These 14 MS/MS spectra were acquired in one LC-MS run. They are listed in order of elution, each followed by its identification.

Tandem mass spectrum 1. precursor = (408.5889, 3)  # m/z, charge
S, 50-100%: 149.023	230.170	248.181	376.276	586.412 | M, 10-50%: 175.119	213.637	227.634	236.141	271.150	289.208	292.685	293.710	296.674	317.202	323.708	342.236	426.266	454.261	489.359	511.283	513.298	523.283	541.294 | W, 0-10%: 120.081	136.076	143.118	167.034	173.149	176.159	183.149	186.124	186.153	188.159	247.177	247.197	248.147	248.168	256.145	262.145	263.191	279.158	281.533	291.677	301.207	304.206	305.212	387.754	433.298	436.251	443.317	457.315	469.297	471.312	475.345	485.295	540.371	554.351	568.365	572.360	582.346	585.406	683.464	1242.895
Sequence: (tmt)-SHSPPLK(tmt) [99%]
Formula: C50[13C]8H96N12[15N]2O14
Intensity explained: 52%
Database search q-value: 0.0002
Assigned peaks: b2++ = 227.634; whole tag = 230.170; b3-H2O++ = 262.145; b3++ = 271.150; a1 = 289.208; y3++ = 293.710; b1 = 317.202; y4++ = 342.236; y1 = 376.276; a2 = 426.266; b2-H2O = 436.251; b2 = 454.261; y2 = 489.359; a3 = 513.298; b3-H2O = 523.283; b3 = 541.294; y3 = 586.412; y4 = 683.464

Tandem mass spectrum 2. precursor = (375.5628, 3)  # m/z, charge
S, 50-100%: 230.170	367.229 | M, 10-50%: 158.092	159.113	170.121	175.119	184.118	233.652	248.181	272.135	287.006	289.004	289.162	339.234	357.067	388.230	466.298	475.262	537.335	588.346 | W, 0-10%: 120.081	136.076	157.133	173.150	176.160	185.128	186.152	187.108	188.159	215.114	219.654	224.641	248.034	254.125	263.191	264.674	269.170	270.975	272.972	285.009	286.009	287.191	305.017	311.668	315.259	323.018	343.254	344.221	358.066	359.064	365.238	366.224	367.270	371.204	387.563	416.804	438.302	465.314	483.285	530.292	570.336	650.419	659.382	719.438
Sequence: (tmt)-HVALSVGGR [99%]
Formula: C46[13C]4H86N15[15N]O13
Intensity explained: 68%
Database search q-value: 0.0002
Assigned peaks: int(AL-CO) = 157.133; y1-NH3 = 158.092; int(SV-CO) = 159.113; y1 = 175.119; b1++ = 184.118; int(AL) = 185.128; int(SV) = 187.108; y2-NH3 = 215.114; whole tag = 230.170; b2++ = 233.652; b3++ = 269.170; y3-NH3 = 272.135; y3 = 289.162; a1 = 339.234; b1 = 367.229; y4-NH3 = 371.204; y4 = 388.230; a2 = 438.302; b2 = 466.298; y5 = 475.262; b3 = 537.335; y6-H2O = 570.336; y6 = 588.346; b4 = 650.419; y7 = 659.382; b5-H2O = 719.438

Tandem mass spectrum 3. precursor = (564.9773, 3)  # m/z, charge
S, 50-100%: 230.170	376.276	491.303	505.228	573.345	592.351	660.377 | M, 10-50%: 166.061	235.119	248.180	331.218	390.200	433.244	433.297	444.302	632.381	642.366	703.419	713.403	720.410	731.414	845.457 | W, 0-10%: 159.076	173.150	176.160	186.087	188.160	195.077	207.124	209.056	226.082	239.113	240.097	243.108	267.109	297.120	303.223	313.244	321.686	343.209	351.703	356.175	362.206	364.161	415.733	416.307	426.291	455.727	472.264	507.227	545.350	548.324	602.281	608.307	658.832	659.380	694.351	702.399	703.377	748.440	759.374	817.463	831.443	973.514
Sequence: (tmt)-TIESANQQTDK(tmt) [99%]
Formula: C65[13C]8H123N17[15N]2O26
Intensity explained: 70%
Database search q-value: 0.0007
Assigned peaks: int(SA) = 159.076; int(AN) = 186.087; whole tag = 230.170; int(NQ) = 243.108; a1 = 303.223; b1 = 331.218; y4-H2O++ = 351.703; y1 = 376.276; y5-H2O++ = 415.733; a2 = 416.307; b2-H2O = 426.291; b2 = 444.302; y2 = 491.303; a3 = 545.350; b3 = 573.345; y3 = 592.351; a4 = 632.381; b4-H2O = 642.366; b4 = 660.377; y4-H2O = 702.399; y4-NH3 = 703.377; a5 = 703.419; b5-H2O = 713.403; y4 = 720.410; b5 = 731.414; a6 = 817.463; y5-NH3 = 831.443; b6 = 845.457; b7 = 973.514

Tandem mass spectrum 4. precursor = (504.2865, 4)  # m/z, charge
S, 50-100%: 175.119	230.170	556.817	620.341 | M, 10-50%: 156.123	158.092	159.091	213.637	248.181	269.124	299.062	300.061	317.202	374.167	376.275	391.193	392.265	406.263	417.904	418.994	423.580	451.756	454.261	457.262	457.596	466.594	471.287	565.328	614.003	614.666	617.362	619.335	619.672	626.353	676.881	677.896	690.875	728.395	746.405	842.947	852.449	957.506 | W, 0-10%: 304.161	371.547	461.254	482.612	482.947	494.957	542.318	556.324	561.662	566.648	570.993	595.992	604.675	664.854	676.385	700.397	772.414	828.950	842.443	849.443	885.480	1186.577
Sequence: (tmt)-SHK(tmt)WDRELISER [99%]
Formula: C83[13C]8H146N24[15N]2O25
Intensity explained: 51%
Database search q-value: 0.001
Assigned peaks: y1-NH3 = 158.092; imm. W = 159.091; y1 = 175.119; whole tag = 230.170; y2 = 304.161; b1 = 317.202; b5+++ = 371.547; y3-NH3 = 374.167; y3 = 391.193; b3++ = 406.263; b6+++ = 423.580; y7++ = 451.756; b2 = 454.261; b7+++ = 466.594; b5++ = 556.817; y11+++ = 566.648; b10+++ = 570.993; b11+++ = 614.003; y5 = 617.362; b6-NH3++ = 626.353; b7-NH3++ = 690.875; y6-H2O = 728.395; y6 = 746.405; y7-NH3 = 885.480; y9-NH3 = 1186.577

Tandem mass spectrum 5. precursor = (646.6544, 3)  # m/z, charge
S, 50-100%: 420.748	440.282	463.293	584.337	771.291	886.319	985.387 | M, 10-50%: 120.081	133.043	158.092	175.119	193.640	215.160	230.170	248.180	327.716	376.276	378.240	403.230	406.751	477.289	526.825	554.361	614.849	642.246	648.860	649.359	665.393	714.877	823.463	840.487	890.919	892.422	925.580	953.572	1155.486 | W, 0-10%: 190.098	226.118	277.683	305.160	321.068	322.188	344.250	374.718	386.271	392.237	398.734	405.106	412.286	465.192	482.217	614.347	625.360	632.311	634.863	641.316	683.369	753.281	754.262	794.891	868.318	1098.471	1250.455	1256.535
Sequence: (tmt)-RAPQTGIVDEC(cam)C(cam)FR [99%]
Formula: C78[13C]4H133N24[15N]O25S2
Intensity explained: 71%
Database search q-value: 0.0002
Assigned peaks: imm. F = 120.081; imm. C(cam) = 133.043; y1-NH3 = 158.092; y1 = 175.119; b1++ = 193.640; int(PQ) = 226.118; whole tag = 230.170; b3++ = 277.683; y2-NH3 = 305.160; int(C(cam)C(cam)) = 321.068; y2 = 322.188; b1 = 386.271; b5++ = 392.237; int(DEC(cam)) = 405.106; b6++ = 420.748; b2-NH3 = 440.282; y3-NH3 = 465.192; b7++ = 477.289; y3 = 482.217; b8++ = 526.825; b3 = 554.361; b9++ = 584.337; y4 = 642.246; b10++ = 648.860; b10++ iso1 = 649.359; b4-NH3 = 665.393; y5-H2O = 753.281; y5-NH3 = 754.262; y5 = 771.291; b6-NH3 = 823.463; b6 = 840.487; y6 = 886.319; a7 = 925.580; b7 = 953.572; y7 = 985.387; y8 = 1098.471; y9 = 1155.486; y10 = 1256.535

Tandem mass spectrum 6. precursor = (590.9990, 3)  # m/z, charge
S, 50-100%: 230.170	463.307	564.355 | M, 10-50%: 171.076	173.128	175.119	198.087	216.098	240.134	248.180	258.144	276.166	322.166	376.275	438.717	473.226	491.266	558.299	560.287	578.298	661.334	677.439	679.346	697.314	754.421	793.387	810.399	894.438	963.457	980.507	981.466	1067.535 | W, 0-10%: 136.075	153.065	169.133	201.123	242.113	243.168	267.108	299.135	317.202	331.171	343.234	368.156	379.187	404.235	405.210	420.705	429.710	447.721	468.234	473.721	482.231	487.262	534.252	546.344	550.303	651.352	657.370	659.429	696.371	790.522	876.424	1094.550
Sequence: (tmt)-SSSSTNTSLLTSK(tmt) [99%]
Formula: C68[13C]8H133N17[15N]2O28
Intensity explained: 61%
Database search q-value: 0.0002
Assigned peaks: int(SL-CO) = 173.128; int(TN-H2O) = 198.087; int(SL) = 201.123; int(TN) = 216.098; whole tag = 230.170; b1 = 317.202; y1 = 376.275; b2 = 404.235; y2 = 463.307; b3 = 491.266; y3-H2O = 546.344; a4 = 550.303; b4-H2O = 560.287; y3 = 564.355; b4 = 578.298; a5 = 651.352; y4-H2O = 659.429; b5-H2O = 661.334; y4 = 677.439; b5 = 679.346; y5 = 790.522; b6 = 793.387; b7-H2O = 876.424; b7 = 894.438; b8-H2O = 963.457; b8 = 981.466; b9 = 1094.550

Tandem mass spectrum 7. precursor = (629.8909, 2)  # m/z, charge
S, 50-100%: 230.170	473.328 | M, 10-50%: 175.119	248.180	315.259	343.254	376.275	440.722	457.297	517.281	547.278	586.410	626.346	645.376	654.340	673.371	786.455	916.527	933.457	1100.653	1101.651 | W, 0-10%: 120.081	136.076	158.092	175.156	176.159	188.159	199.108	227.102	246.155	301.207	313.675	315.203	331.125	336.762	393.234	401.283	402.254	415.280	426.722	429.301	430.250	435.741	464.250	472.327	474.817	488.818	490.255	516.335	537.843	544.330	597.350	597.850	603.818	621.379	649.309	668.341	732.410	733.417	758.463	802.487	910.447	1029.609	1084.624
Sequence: (tmt)-LNSELPK(tmt) [99%]
Formula: C51[13C]8H101N11[15N]2O16
Intensity explained: 56%
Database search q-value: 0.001
Assigned peaks: whole tag = 230.170; a1 = 315.259; int(NSE) = 331.125; b1 = 343.254; y1 = 376.275; y5-NH3++ = 393.234; a2 = 429.301; b2 = 457.297; y2 = 473.328; a3 = 516.335; b3 = 544.330; y3 = 586.410; precursor-NH3++ = 621.379; a4 = 645.376; b4 = 673.371; a5 = 758.463; b5 = 786.455; y5 = 802.487; y6 = 916.527
Likely co-fragmented peptide: (tmt)-AESHPEVNIEHLGQVVQC(cam)SR, 4+, precursor 630.32. Ions: y1 = 175.119; b2 = 430.250; b3 = 517.281; y5 = 649.309; b4 = 654.340; y8 = 933.457

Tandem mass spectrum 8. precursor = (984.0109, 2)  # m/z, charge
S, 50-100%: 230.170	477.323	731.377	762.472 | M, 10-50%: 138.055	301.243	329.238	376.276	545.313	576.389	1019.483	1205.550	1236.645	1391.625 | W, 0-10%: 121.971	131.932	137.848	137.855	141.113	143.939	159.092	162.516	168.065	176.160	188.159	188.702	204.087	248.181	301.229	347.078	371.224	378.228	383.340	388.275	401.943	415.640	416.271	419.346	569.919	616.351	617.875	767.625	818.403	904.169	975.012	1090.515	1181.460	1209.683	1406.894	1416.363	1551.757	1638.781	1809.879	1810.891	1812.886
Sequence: (tmt)-VSEADSSNADWVTK(tmt) [99%]
Formula: C79[13C]8H137N19[15N]2O30
Intensity explained: 80%
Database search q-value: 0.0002
Assigned peaks: imm. W = 159.092; whole tag = 230.170; a1 = 301.243; b1 = 329.238; y1 = 376.276; a2 = 388.275; b2 = 416.271; y2 = 477.323; b3 = 545.313; y3 = 576.389; b4 = 616.351; b5 = 731.377; y4 = 762.472; b6 = 818.403; precursor-H2O++ = 975.012; b8 = 1019.483; b9 = 1090.515; b10 = 1205.550; y9 = 1236.645; b11 = 1391.625; y12 = 1551.757; y13 = 1638.781

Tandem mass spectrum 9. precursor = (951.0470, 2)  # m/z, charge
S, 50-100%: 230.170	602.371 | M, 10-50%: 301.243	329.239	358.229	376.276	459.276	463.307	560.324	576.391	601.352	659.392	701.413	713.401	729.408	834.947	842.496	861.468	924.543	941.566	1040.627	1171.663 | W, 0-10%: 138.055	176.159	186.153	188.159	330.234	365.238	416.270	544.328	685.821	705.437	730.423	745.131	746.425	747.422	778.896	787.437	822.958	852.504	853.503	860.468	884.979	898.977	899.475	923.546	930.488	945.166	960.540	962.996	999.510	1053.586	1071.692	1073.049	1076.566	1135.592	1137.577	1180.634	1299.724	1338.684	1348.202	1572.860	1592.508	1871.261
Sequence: (tmt)-VSQGQLVVMQPEK(tmt) [99%]
Formula: C78[13C]8H147N19[15N]2O24S
Intensity explained: 60%
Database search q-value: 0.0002
Assigned peaks: whole tag = 230.170; a1 = 301.243; b1 = 329.239; y1 = 376.276; b2 = 416.270; b3 = 544.328; b4 = 601.352; y3 = 602.371; a5 = 701.413; y4-NH3 = 713.401; b5 = 729.408; y4 = 730.423; b6 = 842.496; y5 = 861.468; b7-H2O = 923.546; b7-NH3 = 924.543; b7 = 941.566; y6 = 960.540; b8 = 1040.627; b9 = 1171.663; b10 = 1299.724; y12 = 1572.860

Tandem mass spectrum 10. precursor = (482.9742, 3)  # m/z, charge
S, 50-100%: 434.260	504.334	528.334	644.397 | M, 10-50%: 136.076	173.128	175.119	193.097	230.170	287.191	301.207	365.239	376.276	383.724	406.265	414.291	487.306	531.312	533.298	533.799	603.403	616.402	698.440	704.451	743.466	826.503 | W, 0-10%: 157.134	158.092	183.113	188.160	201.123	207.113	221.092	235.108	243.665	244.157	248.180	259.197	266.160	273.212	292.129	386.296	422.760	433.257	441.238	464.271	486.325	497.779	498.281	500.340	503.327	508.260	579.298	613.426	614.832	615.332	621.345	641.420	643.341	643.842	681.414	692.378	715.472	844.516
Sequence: (tmt)-GFPLVTVQK(tmt) [99%]
Formula: C63[13C]8H117N13[15N]2O16
Intensity explained: 57%
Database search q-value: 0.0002
Assigned peaks: int(VT-CO) = 173.128; int(VT-H2O) = 183.113; int(VT) = 201.123; whole tag = 230.170; y2-NH3++ = 244.157; a1 = 259.197; b1 = 287.191; y1 = 376.276; a2 = 406.265; b2 = 434.260; y2-H2O = 486.325; y2-NH3 = 487.306; y2 = 504.334; b3 = 531.312; y3 = 603.403; a4 = 616.402; b4 = 644.397; y4 = 704.451; a5 = 715.472; b5 = 743.466; b6-H2O = 826.503; b6 = 844.516

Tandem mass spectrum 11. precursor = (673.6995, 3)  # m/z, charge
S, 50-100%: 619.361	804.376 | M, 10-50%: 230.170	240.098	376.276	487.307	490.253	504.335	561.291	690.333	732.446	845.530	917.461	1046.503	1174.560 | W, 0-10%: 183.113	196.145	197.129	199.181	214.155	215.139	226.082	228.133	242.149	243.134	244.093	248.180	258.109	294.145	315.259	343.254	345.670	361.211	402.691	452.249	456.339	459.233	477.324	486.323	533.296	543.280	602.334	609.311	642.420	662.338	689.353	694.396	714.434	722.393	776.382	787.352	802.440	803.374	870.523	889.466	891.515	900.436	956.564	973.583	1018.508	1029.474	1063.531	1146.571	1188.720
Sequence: (tmt)-MEAENLEQLIDQK(tmt) [99%]
Formula: C81[13C]8H149N19[15N]2O29S
Intensity explained: 84%
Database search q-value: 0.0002
Assigned peaks: int(QL-CO) = 214.155; int(LE-CO) = 215.139; int(EN-H2O) = 226.082; int(NL) = 228.133; whole tag = 230.170; int(EQ-H2O) = 240.098; int(QL) = 242.149; int(LE) = 243.134; int(EN) = 244.093; int(EQ) = 258.109; b1 = 361.211; y1 = 376.276; y2-H2O = 486.323; b2 = 490.253; y2 = 504.335; a3 = 533.296; b3-H2O = 543.280; b3 = 561.291; y3-NH3 = 602.334; y3 = 619.361; a4 = 662.338; b4 = 690.333; y4-H2O = 714.434; y4 = 732.446; a5 = 776.382; b5-NH3 = 787.352; b5 = 804.376; y5 = 845.530; a6 = 889.466; b6-NH3 = 900.436; b6 = 917.461; y6-NH3 = 956.564; y6 = 973.583; a7 = 1018.508; b7-NH3 = 1029.474; b7 = 1046.503; a8 = 1146.571; b8 = 1174.560

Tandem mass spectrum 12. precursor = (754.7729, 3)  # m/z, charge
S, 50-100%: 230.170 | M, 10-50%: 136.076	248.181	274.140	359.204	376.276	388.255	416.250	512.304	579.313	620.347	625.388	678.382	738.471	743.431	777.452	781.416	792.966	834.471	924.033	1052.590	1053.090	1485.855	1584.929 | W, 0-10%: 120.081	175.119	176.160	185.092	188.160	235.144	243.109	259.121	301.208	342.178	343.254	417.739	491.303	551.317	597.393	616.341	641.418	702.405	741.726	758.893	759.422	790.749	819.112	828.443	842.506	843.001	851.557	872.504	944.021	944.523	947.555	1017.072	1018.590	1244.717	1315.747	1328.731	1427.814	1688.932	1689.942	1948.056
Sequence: (tmt)-WYVVGLAGNAILREDK(tmt) [99%]
Formula: C99[13C]8H170N24[15N]2O27
Intensity explained: 53%
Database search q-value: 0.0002
Assigned peaks: imm. Y = 136.076; whole tag = 230.170; int(AGN) = 243.109; y1 = 376.276; a1 = 388.255; b1 = 416.250; y2 = 491.303; a2 = 551.317; b2 = 579.313; y3 = 620.347; b3 = 678.382; y12++ = 743.431; y4-NH3 = 759.422; b4 = 777.452; y13++ = 792.966; b5 = 834.471; y14++ = 842.506; y14++ iso1 = 843.001; y5-NH3 = 872.504; y15++ = 924.033; b15++ = 944.021; b15++ iso1 = 944.523; b6 = 947.555; b7 = 1018.590; y9 = 1244.717; y10 = 1315.747; y12 = 1485.855; y13 = 1584.929

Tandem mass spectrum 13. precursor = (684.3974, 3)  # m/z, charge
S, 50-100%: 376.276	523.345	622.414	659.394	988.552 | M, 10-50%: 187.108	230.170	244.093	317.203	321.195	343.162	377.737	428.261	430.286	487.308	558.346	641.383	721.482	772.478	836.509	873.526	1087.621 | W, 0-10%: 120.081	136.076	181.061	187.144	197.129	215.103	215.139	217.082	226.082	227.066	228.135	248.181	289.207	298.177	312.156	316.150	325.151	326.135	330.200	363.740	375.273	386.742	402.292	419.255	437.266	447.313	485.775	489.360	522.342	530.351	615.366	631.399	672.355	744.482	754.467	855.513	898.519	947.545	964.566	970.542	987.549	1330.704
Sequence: (tmt)-SIGATLTDVQDVVFK(tmt) [99%]
Formula: C87[13C]8H157N19[15N]2O28
Intensity explained: 84%
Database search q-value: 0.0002
Assigned peaks: imm. F = 120.081; int(DV-CO) = 187.108; int(TL-CO) = 187.144; int(TL-H2O) = 197.129; int(DV) = 215.103; int(TL) = 215.139; int(TD) = 217.082; int(VQ) = 228.135; whole tag = 230.170; int(QD) = 244.093; a1 = 289.207; int(TDV) = 316.150; b1 = 317.203; int(DVQ) = 343.162; y1 = 376.276; a2 = 402.292; b2 = 430.286; b3 = 487.308; y2 = 523.345; a4 = 530.351; b4 = 558.346; y3 = 622.414; a5 = 631.399; b5-H2O = 641.383; b5 = 659.394; y4 = 721.482; a6 = 744.482; b6-H2O = 754.467; b6 = 772.478; y5 = 836.509; b7-H2O = 855.513; b7 = 873.526; y6-NH3 = 947.545; y6 = 964.566; b8-H2O = 970.542; b8 = 988.552; b9 = 1087.621; b11 = 1330.704

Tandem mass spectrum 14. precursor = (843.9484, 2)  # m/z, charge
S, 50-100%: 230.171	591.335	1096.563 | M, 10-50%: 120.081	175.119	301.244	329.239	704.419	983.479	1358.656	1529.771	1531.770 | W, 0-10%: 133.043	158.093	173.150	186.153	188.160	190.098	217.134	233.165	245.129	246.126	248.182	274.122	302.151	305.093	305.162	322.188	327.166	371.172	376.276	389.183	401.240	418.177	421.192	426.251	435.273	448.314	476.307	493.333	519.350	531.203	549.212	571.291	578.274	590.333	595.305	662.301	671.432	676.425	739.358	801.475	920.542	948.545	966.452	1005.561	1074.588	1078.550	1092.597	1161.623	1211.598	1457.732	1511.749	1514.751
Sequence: (tmt)-VFDLPFGSC(cam)LFR [99%]
Formula: C77[13C]4H120N17[15N]O19S
Intensity explained: 84%
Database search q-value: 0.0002
Assigned peaks: imm. F = 120.081; imm. C(cam) = 133.043; y1-NH3 = 158.093; y1 = 175.119; int(PF-CO) = 217.134; whole tag = 230.171; int(PF) = 245.129; int(C(cam)L-CO) = 246.126; int(C(cam)L) = 274.122; a1 = 301.244; int(PFG) = 302.151; int(GSC(cam)) = 305.093; y2-NH3 = 305.162; y2 = 322.188; b1 = 329.239; int(PFGS) = 389.183; int(GSC(cam)L) = 418.177; int(C(cam)LF) = 421.192; y3 = 435.273; a2 = 448.314; b2 = 476.307; int(PFGSC(cam)) = 549.212; y4-NH3 = 578.274; b3 = 591.335; y4 = 595.305; int(PFGSC(cam)L) = 662.301; a4 = 676.425; b4 = 704.419; y6 = 739.358; b5 = 801.475; a6 = 920.542; b6 = 948.545; y8-NH3 = 966.452; y8 = 983.479; b7 = 1005.561; b8-H2O = 1074.588; y9-H2O = 1078.550; b8 = 1092.597; y9 = 1096.563; y10 = 1211.598; y11 = 1358.656

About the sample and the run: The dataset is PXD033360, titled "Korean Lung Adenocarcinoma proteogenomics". The analysed material came from Homo sapiens. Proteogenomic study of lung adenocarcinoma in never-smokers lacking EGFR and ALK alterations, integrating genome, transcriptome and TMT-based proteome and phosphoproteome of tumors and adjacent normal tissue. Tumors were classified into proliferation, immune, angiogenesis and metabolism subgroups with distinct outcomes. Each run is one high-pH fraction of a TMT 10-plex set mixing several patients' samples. Sample details: material: lung tissue; clinical group: never-smoker lung adenocarcinoma without EGFR or ALK alteration; extract: tryptic peptides, high-pH reversed-phase fraction, global proteome; fraction: 3. The peptides come from proteins digested with trypsin. Which instrument and fragmentation? Q Exactive and HCD.